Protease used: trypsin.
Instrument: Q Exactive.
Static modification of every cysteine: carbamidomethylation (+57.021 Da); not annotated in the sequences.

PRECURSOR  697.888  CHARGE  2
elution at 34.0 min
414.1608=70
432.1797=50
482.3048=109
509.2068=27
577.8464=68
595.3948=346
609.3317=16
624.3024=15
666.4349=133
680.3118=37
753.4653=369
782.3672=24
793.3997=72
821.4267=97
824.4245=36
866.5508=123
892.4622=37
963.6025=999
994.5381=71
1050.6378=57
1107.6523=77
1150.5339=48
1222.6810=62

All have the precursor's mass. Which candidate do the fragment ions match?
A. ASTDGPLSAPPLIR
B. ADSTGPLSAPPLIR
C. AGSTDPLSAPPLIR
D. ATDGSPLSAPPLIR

D, namely ATDGSPLSAPPLIR. Totals of matched b and y ions: 7 for A, 7 for B, 7 for C and 10 for D.

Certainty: 99%
Peak assignments:
414.1608: b(5)-H2O
432.1797: b(5)
482.3048: y(9)++
595.3948: y(5)
624.3024: b(7)-H2O
666.4349: y(6)
753.4653: y(7)
782.3672: b(9)-H2O
866.5508: y(8)
963.6025: y(9)
1050.6378: y(10)
1107.6523: y(11)
1222.6810: y(12)